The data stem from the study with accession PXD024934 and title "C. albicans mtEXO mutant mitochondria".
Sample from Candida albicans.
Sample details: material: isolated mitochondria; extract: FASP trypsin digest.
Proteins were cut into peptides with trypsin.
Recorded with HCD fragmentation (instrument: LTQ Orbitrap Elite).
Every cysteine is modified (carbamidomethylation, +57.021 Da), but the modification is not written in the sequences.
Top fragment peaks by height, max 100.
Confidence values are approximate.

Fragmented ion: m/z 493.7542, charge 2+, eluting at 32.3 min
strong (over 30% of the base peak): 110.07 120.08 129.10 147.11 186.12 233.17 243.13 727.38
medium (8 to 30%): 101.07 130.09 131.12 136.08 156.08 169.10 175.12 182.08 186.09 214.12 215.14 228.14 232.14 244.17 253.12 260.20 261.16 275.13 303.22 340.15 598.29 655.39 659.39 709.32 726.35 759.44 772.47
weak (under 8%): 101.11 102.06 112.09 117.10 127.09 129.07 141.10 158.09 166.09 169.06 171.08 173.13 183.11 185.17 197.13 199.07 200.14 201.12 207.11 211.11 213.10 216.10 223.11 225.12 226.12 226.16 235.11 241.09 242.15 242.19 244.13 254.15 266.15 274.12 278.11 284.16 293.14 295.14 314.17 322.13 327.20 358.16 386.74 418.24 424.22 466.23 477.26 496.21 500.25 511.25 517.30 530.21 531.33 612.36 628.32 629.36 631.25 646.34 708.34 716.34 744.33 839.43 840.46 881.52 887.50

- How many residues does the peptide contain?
  8 residues.

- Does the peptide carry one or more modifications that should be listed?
  No reportable modification.

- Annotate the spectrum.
  y1 147.11 | y3 424.22 | y4 511.25 | y5 598.29 | y7 839.43 | b2 261.16 | b6 726.35 | y1-H2O 129.10 | y1-NH3 130.09 | y2-NH3 244.13 | b6-H2O 708.34 | b6-NH3 709.32 | a2 233.17 | imm(Q) 101.07 | imm(K) 101.11 | imm(F) 120.08 | imm(Y) 136.08

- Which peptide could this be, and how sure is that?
  FLQSSYNK - near certain
Further peaks fit a co-eluting peptide: VQIRDDLK [z=2] - b2 228.14 | y2 260.20 | b6 727.38 | y6 759.44 | b7 840.46 | y7 887.50